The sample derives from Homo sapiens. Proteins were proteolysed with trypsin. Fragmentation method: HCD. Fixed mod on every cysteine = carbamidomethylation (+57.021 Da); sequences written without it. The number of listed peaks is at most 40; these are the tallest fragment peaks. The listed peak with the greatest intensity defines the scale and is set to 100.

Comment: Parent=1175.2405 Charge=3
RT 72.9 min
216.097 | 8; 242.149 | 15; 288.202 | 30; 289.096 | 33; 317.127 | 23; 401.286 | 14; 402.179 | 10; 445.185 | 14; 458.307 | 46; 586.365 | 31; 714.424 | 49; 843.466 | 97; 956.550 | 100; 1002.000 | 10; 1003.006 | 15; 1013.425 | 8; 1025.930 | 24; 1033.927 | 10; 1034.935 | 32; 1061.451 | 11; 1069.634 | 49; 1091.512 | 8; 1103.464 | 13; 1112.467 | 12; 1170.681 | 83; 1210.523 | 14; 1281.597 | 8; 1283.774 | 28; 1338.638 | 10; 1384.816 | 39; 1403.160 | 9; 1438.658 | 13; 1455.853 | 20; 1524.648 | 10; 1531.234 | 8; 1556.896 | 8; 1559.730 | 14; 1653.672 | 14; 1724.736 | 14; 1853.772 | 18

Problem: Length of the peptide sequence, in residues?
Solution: 31 residues.

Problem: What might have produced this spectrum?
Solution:
  [Carbamyl]-LCQPEGIHICDGTEAENTATLTLLEQQGLIR (99%)

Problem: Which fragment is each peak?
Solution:
- y2, 288.20
- y3, 401.29
- y4, 458.31
- y5, 586.37
- y6, 714.42
- y7, 843.47
- y8, 956.55
- y9, 1069.63
- y10, 1170.68
- y11, 1283.77
- y12, 1384.82
- y13, 1455.85
- y14, 1556.90
- b2, 317.13
- b3, 445.19
- b13, 1524.65
- b15, 1724.74
- b16, 1853.77
- b18^2, 1034.94
- b18-H2O^2, 1025.93
- b19-H2O^2, 1061.45
- b20-NH3^2, 1112.47
- int(NT), 216.10
- int(CQ), 289.10